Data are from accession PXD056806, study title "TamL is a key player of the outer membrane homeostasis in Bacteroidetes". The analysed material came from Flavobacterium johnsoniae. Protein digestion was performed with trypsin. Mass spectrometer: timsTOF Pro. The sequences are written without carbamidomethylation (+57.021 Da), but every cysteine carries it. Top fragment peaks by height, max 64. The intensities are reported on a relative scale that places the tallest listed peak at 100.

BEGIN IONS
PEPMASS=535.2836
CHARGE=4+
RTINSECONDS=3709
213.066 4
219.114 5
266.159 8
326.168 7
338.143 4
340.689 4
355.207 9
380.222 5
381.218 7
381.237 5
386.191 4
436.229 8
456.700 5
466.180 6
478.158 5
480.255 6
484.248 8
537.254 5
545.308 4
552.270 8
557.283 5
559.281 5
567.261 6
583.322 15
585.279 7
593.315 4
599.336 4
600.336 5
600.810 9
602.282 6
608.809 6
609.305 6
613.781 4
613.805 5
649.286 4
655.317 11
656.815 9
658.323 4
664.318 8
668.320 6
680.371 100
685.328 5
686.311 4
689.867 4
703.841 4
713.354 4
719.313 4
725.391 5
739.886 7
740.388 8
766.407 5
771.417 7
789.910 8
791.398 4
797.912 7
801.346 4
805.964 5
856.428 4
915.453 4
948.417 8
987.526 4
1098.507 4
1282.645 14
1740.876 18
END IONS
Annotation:
y6	680.37
y15	1740.88
y5	583.32
y3	355.21
y2-18	266.16
y13^2 M+1	740.39
y11^3	436.23
y4	484.25
b12-18^2	664.32
internal PVE	326.17
y13^2	739.89
b4-17	381.22
internal HQTI	480.26
b4-18	380.22
internal AF	219.11
b11-18^2	613.81
y6^2	340.69
internal EAH	338.14
b5	545.31
Putative peptide: QVAVFDTAFHQTIPVEAHK [90%]
Mods: none; Calculated monoisotopic mass: 2137.0956 Da; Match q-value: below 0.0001; Source protein: Acetate kinase (ackA, A5FE24); Location: 142-160; Protein's organism: Flavobacterium johnsoniae